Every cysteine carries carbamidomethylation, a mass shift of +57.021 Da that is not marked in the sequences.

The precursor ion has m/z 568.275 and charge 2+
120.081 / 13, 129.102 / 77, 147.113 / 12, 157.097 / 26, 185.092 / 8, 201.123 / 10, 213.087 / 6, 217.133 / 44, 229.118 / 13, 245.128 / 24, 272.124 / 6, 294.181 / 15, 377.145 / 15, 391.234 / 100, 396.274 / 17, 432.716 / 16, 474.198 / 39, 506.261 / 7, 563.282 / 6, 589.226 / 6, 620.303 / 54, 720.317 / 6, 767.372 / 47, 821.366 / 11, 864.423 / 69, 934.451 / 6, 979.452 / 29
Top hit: (+43.01)-IDPFGGDPFK (99%)
Formula: C53H74N12O16
Calculated monoisotopic mass: 1134.5346 Da
Intensity explained: 90%
Cleavages seen: 9 of 9
From protein: Epidermal growth factor receptor substrate 15 (EPS15, P42566)
Taxon: Homo sapiens
Precursor neutral mass: 1134.535 Da
Order not shown by the fragments: none
Assigned peaks:
| m/z | ion |
|---|---|
| 147.113 | y1 |
| 294.181 | y2 |
| 391.234 | y3 |
| 506.261 | y4 |
| 563.282 | y5 |
| 620.303 | y6 |
| 767.372 | y7 |
| 864.423 | y8 |
| 432.716 | y8++ |
| 979.452 | y9 |
| 157.097 | b1 |
| 272.124 | b2 |
| 129.102 | a1 |
| 185.092 | int DP-CO |
| 213.087 | int DP |
| 217.133 | int PF-CO |
| 245.128 | int PF |
| 377.145 | int FGGD |
| 474.198 | int PFGGD |
| 120.081 | imm. F |

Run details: organism=Homo sapiens. Conditions of this sample: clinical group: histologically normal; time: adult; material: CD4+ T cells; extract: basic reversed-phase peptide fractionation; method: basic reversed-phase fractionation, LTQ Orbitrap Elite; fraction: 10. Digestion was done with trypsin. The peptide ions were fragmented by HCD.